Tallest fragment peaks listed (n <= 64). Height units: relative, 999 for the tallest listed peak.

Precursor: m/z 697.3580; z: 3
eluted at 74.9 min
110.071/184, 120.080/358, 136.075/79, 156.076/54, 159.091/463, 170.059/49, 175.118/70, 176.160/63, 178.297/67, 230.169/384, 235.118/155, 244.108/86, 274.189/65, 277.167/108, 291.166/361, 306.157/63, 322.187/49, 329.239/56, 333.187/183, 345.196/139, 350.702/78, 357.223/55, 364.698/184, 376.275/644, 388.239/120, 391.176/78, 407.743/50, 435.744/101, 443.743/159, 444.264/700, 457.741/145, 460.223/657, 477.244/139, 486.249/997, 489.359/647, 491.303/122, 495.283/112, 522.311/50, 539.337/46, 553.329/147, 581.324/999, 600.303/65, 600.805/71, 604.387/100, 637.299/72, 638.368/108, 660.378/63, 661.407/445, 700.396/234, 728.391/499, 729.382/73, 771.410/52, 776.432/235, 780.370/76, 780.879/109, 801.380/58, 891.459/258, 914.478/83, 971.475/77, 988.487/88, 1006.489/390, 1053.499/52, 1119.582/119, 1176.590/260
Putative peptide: (+229.16)-VDHFWGLDDDGDLK(+229.16)
Assignment confidence: 99%
Lower-ranked matches: none
Mods: a TMT 6/10/11-plex tag on the N-terminus and a TMT 6/10/11-plex tag on K14
Precursor mass error: -0.0 ppm
Matched intensity: 73%
Precursor neutral mass: 2089.052 Da
Ions assigned:
110.071	Imm-H
120.080	Imm-F
159.091	Imm-W
230.169	cleaved tag
244.108	internal WG
291.166	b3 2+
329.239	b1
364.698	b4 2+
376.275	y1
391.176	internal FWG
444.264	b2
457.741	b5 2+
477.244	b6-H2O 2+
486.249	b6 2+
489.359	y2
553.329	a3
581.324	b3
600.303	b8 2+
600.805	b8 2+ iso1
604.387	y3
661.407	y4
700.396	a4
728.391	b4
776.432	y5
891.459	y6
914.478	b5
988.487	y7-H2O
1006.489	y7
1119.582	y8
1176.590	y9

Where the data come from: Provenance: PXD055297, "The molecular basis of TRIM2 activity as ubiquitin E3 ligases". Species listed for the study: Homo sapiens and Mus musculus. Recorded for this sample: method: TMT isobaric labelling, high pH reversed-phase fractionation, nanoLC-MS/MS DDA; fraction: fraction 11. Proteolysis: trypsin. Frag. method: HCD.